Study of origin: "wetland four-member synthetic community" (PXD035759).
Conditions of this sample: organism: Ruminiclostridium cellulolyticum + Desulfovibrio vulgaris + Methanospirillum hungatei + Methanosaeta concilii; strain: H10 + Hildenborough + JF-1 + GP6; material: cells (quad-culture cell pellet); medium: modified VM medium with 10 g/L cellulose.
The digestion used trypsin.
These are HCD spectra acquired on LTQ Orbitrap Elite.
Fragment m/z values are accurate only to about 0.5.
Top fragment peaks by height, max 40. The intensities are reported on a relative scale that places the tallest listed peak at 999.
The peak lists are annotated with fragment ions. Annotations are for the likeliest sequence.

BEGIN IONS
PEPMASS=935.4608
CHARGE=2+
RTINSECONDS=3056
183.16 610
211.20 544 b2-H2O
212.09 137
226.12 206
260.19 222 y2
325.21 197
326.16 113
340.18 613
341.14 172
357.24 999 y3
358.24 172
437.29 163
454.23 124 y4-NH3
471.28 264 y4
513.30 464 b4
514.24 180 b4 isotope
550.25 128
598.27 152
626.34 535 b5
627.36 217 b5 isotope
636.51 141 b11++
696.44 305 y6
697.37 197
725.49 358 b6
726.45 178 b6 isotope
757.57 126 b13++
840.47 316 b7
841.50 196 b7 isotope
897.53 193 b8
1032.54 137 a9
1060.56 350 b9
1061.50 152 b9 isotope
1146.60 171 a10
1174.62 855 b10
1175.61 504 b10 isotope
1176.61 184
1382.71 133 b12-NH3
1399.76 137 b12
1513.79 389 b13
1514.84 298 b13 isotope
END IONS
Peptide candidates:
1) DIFHIVDGYNPQNPIQ (prob. 0.99)
Molecular formula: C85H124N22O26
Calculated mass: 1868.9057 Da
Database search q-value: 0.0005
Residues whose order the peaks leave open: D1-H4, I15-Q16